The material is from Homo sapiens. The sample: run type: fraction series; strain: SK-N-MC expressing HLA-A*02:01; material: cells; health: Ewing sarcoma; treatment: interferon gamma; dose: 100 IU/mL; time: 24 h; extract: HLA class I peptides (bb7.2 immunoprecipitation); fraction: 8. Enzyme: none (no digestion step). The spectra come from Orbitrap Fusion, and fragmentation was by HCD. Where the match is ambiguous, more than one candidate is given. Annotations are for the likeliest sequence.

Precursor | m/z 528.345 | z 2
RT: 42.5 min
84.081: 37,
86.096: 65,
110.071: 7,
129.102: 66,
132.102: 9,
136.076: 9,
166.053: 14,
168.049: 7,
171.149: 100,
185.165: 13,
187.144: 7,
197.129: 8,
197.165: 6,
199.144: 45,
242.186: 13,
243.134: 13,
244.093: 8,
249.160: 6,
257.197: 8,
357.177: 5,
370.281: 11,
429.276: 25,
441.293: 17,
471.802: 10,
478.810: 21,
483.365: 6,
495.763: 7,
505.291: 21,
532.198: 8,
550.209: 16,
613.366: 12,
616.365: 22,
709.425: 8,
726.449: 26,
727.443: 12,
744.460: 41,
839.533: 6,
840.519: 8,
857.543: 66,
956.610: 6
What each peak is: 132.102 (y1 +I) | 616.365 (y5) | 744.460 (y6 +K) | 857.543 (y7 +I) | 429.276 (y7 2+) | 956.610 (y8 +V) | 478.810 (y8 2+) | 199.144 (b2 +VV) | 243.134 (y2-H2O) | 357.177 (y3-H2O) | 726.449 (y6-H2O) | 839.533 (y7-H2O) | 840.519 (y7-NH3) | 171.149 (a2) | 242.186 (internal IK) | 244.093 (internal NE) | 257.197 (internal KK) | 370.281 (internal IKK) | 483.365 (internal IKKL) | 84.081 (imm(K-NH3)) | 86.096 (imm(L/I))
Match: VVIKKLNEI
Estimated probability: 0.99
Modifications: none | Molecular formula: C49H90N12O13 | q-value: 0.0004 | Measured neutral mass: 1054.675 Da